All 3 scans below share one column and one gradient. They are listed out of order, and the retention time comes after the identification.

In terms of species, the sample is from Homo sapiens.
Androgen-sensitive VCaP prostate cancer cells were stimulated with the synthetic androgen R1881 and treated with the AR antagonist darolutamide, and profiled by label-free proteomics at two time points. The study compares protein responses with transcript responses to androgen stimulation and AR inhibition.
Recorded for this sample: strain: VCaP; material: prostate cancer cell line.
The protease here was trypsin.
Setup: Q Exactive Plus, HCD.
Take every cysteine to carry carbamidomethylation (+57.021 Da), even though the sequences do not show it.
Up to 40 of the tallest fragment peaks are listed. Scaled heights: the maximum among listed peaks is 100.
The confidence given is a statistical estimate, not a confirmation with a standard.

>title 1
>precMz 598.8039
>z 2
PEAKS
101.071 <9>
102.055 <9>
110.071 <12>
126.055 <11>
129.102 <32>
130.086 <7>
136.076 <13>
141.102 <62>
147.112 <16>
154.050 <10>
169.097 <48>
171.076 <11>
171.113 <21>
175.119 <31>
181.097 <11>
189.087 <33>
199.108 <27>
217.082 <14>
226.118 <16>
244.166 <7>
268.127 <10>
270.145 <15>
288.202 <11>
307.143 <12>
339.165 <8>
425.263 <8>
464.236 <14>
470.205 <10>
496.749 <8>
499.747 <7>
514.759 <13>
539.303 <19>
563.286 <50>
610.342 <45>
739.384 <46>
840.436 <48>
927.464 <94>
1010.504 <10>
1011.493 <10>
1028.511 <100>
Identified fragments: 175.119 y1, 288.202 y2, 425.263 y3, 539.303 y4, 610.342 y5, 739.384 y6, 840.436 y7, 927.464 y8, 464.236 y8++, 1028.511 y9, 514.759 y9++, 563.286 y10++, 169.097 b2, 270.145 b3, 1010.504 y9-H2O, 1011.493 y9-NH3, 339.165 b4-H2O, 141.102 a2, 171.076 TS-H2O internal, 171.113 PT-CO internal, 181.097 PT-H2O internal, 189.087 TS internal, 199.108 PT internal, 102.055 imm E, 110.071 imm H
Sequence: APTSTEANHIR
Conf.: 0.99
Next best: none
RT: 20.4 min

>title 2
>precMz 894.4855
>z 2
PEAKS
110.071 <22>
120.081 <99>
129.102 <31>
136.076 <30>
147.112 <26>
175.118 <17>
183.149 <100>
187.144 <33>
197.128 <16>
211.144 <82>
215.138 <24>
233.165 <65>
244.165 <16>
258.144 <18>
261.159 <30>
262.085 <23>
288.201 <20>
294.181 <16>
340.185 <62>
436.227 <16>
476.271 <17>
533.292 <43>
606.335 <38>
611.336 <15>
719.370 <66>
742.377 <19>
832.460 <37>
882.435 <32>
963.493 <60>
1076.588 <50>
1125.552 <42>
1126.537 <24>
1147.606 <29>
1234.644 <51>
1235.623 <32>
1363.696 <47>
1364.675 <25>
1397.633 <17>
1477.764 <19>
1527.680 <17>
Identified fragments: 147.112 y1, 476.271 y4, 533.292 y5, 719.370 y6, 832.460 y7, 963.493 y8, 1076.588 y9, 1147.606 y10, 1234.644 y11, 1363.696 y12, 215.138 b2, 129.102 y1-H2O, 258.144 y2-H2O, 197.128 b2-H2O, 294.181 b3-H2O, 187.144 a2, 340.185 PLE internal, 611.336 PLESAL internal
Sequence: ITPLESALMIWGSIEK
Conf.: 0.99
Next best: none
RT: 116.0 min

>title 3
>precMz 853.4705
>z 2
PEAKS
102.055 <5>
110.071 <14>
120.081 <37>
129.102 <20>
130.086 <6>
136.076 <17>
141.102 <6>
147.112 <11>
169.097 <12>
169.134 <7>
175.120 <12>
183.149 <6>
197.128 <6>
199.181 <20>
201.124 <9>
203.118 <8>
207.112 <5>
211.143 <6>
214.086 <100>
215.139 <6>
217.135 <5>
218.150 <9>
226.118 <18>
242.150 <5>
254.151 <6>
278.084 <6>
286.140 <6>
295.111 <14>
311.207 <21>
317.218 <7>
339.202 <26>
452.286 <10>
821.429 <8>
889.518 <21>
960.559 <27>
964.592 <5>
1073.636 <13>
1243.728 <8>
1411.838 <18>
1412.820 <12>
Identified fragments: 147.112 y1, 218.150 y2, 317.218 y3, 889.518 y9, 960.559 y10, 1073.636 y11, 1243.728 y13, 1411.838 y15, 295.111 b2, 129.102 y1-H2O, 130.086 y1-NH3, 201.124 y2-NH3, 226.118 PAG internal, 242.150 AGL internal, 339.202 PAGL internal, 452.286 PAGLI internal, 120.081 imm F
Sequence: FM[Oxidation]PAGLIAGASLLMVAK
Conf.: 0.99
Next best: none
RT: 96.3 min